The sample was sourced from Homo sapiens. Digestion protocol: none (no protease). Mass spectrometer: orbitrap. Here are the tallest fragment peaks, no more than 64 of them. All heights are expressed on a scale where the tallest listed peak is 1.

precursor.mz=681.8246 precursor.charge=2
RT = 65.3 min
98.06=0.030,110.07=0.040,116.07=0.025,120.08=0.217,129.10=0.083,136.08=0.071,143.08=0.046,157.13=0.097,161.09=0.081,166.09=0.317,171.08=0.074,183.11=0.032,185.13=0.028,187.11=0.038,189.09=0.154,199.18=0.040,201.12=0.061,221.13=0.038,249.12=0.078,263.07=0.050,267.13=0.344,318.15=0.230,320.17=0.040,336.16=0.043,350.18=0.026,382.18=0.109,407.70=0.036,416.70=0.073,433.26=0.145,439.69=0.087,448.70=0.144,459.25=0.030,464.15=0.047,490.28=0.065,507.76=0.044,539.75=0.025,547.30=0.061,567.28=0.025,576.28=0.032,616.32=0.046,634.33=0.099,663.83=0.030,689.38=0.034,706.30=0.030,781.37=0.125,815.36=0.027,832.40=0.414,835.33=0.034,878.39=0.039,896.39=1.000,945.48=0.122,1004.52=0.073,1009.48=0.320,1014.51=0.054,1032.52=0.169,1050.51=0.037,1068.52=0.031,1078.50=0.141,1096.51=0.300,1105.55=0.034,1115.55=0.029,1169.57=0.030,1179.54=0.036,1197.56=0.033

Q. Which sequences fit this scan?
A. RYLGGSM[+15.9949]DLSTF - confident

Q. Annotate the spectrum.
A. {"b8": 896.39, "b8-CH4SO": 832.40, "y2": 267.13, "b9": 1009.48, "y1": 166.09, "b10": 1096.51, "immonium F": 120.08, "b10-CH4SO": 1032.52, "internal-ST": 189.09, "b3": 433.26, "b8^2": 448.70, "b10-H2O": 1078.50, "b7": 781.37, "b9-CH4SO": 945.48, "b7-H2O^2": 382.18, "b6": 634.33, "b8-H2O^2": 439.69, "internal-ST-CO": 161.09, "y2-H2O": 249.12, "internal-ST-H2O": 171.08, "immonium Y": 136.08, "b4": 490.28, "b5": 547.30, "internal-LS": 201.12, "internal-M[+15.9949]D": 263.07, "b6-H2O": 616.32, "y3-H2O": 336.16, "b2": 320.17, "b8-H2O": 878.39, "b11-H2O": 1179.54, "b11": 1197.56, "internal-LS-H2O": 183.11, "a10": 1068.52, "a11": 1169.57, "b10-H2O^2": 539.75}

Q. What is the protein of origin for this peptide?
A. Methyl-CpG-binding domain protein 3 (MBD3, O95983), residues 51 to 62.

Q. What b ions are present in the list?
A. b2, b3, b4, b5, b6, b7, b8, b9, b10 and b11.

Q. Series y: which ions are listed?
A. y1 and y2.

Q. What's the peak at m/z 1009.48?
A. m/z 1009.48 is identified as b9, representing the first 9 residues (RYLGGSMDL), charge 1+.